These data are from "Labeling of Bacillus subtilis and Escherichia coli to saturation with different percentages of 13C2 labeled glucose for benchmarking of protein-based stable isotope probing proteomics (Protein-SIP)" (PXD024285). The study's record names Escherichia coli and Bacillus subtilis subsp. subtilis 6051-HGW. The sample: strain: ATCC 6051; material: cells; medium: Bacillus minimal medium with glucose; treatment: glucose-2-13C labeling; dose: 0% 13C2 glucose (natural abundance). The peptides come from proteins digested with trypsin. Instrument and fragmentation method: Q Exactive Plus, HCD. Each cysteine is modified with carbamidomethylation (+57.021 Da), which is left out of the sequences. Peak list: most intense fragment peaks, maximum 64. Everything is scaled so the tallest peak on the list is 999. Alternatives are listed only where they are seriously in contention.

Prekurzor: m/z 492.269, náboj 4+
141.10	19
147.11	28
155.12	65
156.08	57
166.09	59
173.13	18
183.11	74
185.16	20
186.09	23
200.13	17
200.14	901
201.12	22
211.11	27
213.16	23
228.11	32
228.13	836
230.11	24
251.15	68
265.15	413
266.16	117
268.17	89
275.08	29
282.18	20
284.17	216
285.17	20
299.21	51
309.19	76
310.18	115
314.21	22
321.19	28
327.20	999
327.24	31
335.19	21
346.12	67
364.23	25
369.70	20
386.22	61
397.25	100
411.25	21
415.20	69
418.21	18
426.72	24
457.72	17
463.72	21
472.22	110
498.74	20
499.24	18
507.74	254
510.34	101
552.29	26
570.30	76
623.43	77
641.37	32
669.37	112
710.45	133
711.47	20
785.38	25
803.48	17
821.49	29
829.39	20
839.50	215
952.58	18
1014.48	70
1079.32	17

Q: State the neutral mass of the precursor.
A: Computed: 1965.047 Da. Method: (m/z − 1.00728) × 4.

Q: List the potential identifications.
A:
1. TQRPSVCNAIESLLIHK (confidence 99%)

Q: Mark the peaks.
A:
| m/z | ion |
|---|---|
| 147.11 | y1 |
| 230.11 | b2 |
| 266.16 | y2-H2O |
| 284.17 | y2 |
| 314.21 | internal SLL |
| 335.19 | b6²⁺ |
| 346.12 | internal CNA |
| 364.23 | internal LIH |
| 386.22 | b3 |
| 397.25 | y3 |
| 411.25 | y7-H2O²⁺ |
| 415.20 | b7²⁺ |
| 463.72 | b8-NH3²⁺ |
| 472.22 | b8²⁺ |
| 498.74 | b9-H2O²⁺ |
| 507.74 | b9²⁺ |
| 510.34 | y4 |
| 552.29 | b5-H2O |
| 570.30 | b5 |
| 623.43 | y5 |
| 641.37 | a6 |
| 669.37 | b6 |
| 710.45 | y6 |
| 821.49 | y7-H2O |
| 829.39 | b7 |
| 839.50 | y7 |
| 952.58 | y8 |
| 1014.48 | b9 |

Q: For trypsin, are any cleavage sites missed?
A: Missed cleavages: none.

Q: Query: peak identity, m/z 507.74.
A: Ion b9²⁺ is the peak at m/z 507.74: the first 9 residues (TQRPSVCNA), charge 2+.

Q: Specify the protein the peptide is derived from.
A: Gamma-glutamyl phosphate reductase (proA, P39821, Bacillus subtilis), residues 249 to 265.